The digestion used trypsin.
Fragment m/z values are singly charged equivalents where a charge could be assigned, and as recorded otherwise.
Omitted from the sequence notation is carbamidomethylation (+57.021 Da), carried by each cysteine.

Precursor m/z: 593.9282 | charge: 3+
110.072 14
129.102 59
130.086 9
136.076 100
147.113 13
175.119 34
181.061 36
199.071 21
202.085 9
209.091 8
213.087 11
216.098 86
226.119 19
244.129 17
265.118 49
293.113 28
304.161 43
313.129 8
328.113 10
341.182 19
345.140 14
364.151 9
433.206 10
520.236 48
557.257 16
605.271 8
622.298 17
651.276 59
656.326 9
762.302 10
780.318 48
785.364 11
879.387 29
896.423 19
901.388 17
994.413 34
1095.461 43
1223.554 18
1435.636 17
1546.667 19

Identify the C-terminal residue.
Residue: arginine (R).

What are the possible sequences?
1. SQEPDKTDVEMSEER: 99%

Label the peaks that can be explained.
175.12 = y1 | 199.07 = b2-NH3 | 213.09 = int PD | 216.10 = b2 | 244.13 = int DK | 304.16 = y2 | 328.11 = b3-NH3 | 341.18 = int PDK | 345.14 = b3 | 433.21 = y3 | 520.24 = y4 | 557.26 = int PDKTD | 651.28 = y5 | 656.33 = int PDKTDV | 762.30 = y6-H2O | 780.32 = y6 | 879.39 = y7 | 901.39 = b8 | 994.41 = y8 | 1095.46 = y9 | 1223.55 = y10 | 1435.64 = y12 | 1546.67 = y13-H2O